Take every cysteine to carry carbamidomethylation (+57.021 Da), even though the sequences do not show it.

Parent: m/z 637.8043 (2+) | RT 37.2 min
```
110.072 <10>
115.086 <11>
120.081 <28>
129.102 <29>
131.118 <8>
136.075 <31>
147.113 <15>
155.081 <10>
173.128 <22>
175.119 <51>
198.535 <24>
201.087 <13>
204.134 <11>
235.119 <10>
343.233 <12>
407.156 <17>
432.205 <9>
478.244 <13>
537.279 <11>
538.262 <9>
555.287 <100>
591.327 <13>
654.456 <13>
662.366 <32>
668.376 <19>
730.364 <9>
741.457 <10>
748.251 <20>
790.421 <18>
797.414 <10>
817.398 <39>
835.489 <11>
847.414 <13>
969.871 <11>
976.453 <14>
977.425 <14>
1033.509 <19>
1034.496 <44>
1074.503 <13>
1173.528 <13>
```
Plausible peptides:
  AENYEIPPADR, 99%
Precursor mass error: +0.1 ppm
Bond coverage: 5 of 10
From protein: E1 ubiquitin-activating enzyme (A0A3Q0KRK3)
Protein positions: 872-882
Taxon: Schistosoma mansoni
Interpreted peaks: 136.08 = imm. Y, 175.12 = y1, 201.09 = b2, 407.16 = internal ENY, 537.28 = y5-H2O, 538.26 = y5-NH3, 555.29 = y5, 668.38 = y6, 797.41 = y7
Likely interfering peptide: LQNEQAIATMR [z=2] - 478.24 = y4, 591.33 = y5, 662.37 = y6, 790.42 = y7, 1033.51 = y9

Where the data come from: Source organism: Schistosoma mansoni. Dissected worm fragments were sonicated, denatured with RapiGest, reduced, alkylated and trypsin-digested; 700 ng of peptides per run were separated over a 90 min gradient on a Q Exactive HF in positive mode with Top16 DDA. Sample conditions: material: esophageal fragment of adult worm; time: adult, 45 days after mouse infection. The proteins underwent trypsin digestion. Mass spectrometer used: Q Exactive HF.